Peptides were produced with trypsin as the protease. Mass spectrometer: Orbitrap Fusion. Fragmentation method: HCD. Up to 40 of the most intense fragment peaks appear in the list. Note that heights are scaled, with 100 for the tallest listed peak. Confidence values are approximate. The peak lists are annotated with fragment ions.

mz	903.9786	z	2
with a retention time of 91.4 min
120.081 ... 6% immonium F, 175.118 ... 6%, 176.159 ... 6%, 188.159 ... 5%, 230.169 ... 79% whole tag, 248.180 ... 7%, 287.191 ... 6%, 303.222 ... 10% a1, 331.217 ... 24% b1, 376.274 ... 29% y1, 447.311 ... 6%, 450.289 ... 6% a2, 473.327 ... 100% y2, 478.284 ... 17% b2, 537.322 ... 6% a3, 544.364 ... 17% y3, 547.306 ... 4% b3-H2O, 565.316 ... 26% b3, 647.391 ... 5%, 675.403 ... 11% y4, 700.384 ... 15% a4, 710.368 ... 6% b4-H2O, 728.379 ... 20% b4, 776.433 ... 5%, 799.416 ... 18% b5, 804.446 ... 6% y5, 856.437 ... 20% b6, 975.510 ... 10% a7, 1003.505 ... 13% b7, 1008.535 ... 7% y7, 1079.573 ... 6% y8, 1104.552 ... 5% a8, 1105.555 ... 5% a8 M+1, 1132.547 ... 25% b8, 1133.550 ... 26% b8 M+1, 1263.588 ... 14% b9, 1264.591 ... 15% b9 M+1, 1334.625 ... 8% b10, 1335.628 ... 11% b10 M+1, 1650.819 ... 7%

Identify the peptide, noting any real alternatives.
(tmt)-TFSYAGFEMAPK(tmt) [firm, 99%]

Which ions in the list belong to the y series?
y1, y2, y3, y4, y5, y7 and y8.